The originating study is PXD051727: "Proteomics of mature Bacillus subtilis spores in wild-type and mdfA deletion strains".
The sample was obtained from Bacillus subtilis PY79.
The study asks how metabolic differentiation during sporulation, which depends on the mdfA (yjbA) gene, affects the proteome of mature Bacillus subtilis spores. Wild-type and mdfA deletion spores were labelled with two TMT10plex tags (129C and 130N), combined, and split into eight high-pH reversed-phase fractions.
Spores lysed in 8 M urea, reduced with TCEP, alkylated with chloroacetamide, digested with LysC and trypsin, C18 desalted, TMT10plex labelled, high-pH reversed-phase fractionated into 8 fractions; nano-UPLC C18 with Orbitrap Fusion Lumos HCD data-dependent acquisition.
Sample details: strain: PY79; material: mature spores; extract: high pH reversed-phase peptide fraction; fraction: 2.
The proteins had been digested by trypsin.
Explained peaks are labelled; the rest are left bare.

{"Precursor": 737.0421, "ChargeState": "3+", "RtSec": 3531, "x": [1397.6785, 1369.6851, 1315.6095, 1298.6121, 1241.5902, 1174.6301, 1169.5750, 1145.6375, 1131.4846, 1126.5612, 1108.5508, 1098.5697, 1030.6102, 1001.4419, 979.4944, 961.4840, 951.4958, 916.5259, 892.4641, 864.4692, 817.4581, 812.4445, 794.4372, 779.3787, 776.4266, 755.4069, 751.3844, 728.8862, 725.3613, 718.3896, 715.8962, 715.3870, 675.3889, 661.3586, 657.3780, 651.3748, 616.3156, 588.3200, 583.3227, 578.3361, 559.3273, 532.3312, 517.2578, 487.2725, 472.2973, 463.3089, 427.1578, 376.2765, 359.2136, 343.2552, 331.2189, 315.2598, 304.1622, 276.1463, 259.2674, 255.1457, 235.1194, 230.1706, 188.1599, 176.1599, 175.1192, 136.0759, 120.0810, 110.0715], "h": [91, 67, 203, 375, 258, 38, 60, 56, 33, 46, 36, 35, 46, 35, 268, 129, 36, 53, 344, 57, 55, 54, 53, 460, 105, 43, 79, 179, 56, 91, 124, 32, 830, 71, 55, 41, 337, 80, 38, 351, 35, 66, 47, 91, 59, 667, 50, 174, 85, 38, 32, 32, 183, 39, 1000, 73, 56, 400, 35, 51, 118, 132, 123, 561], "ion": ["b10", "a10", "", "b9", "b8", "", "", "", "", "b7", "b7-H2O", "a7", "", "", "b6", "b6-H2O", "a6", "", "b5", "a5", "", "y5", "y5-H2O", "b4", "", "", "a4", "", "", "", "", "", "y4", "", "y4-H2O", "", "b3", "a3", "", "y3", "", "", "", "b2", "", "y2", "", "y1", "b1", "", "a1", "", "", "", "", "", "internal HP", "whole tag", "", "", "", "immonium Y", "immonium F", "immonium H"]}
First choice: (tmt)-EQEYLSFDGVHPN(deam)SK(tmt)
Assignment confidence: confident, 99%
Could also be: nothing close
PTMs: a TMT 6/10/11-plex tag on the N-terminus, deamidation on N13 and a TMT 6/10/11-plex tag on K15
Monoisotopic mass: 2208.1105 Da
Cleavages seen: 14 of 14
Source protein: Spore germination lipase LipC (lipC, P42969)
Organism: Bacillus subtilis